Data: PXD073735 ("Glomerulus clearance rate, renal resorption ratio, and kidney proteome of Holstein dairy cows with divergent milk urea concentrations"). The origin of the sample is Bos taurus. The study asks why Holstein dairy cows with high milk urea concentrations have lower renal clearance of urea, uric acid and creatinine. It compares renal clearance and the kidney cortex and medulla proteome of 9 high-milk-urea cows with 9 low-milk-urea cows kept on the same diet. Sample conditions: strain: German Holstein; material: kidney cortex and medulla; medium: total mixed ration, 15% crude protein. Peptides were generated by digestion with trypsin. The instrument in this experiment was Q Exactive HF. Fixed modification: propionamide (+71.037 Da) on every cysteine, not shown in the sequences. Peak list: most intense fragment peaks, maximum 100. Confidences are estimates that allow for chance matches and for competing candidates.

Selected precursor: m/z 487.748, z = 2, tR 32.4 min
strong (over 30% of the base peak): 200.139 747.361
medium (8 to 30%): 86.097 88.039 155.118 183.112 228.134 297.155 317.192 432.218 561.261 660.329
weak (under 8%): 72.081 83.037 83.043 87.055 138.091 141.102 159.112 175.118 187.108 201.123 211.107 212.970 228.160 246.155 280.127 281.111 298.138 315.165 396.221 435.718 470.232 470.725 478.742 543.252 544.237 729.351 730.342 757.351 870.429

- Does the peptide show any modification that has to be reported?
  No modification to report.

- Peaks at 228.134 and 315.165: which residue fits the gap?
  Here the gap is 87.031, a match for serine (S) with its residue mass of 87.032.

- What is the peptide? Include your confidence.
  {"NLSVEDAAR": "confident, 99%"}

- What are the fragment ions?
  175.118 → y_1
246.155 → y_2
317.192 → y_3
432.218 → y_4
561.261 → y_5
660.329 → y_6
747.361 → y_7
228.134 → b_2
315.165 → b_3
543.252 → y_5-H2O
544.237 → y_5-NH3
211.107 → b_2-NH3
297.155 → b_3-H2O
298.138 → b_3-NH3
396.221 → b_4-H2O
87.055 → a_1
200.139 → a_2
478.742 → precursor-H2O++
159.112 → int. SV-CO
183.112 → int. LS-H2O
187.108 → int. SV
201.123 → int. LS
72.081 → immonium V
86.097 → immonium L/I
88.039 → immonium D

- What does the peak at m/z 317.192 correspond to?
  m/z 317.192 is y_3: the last 3 residues (AAR), charge 1+.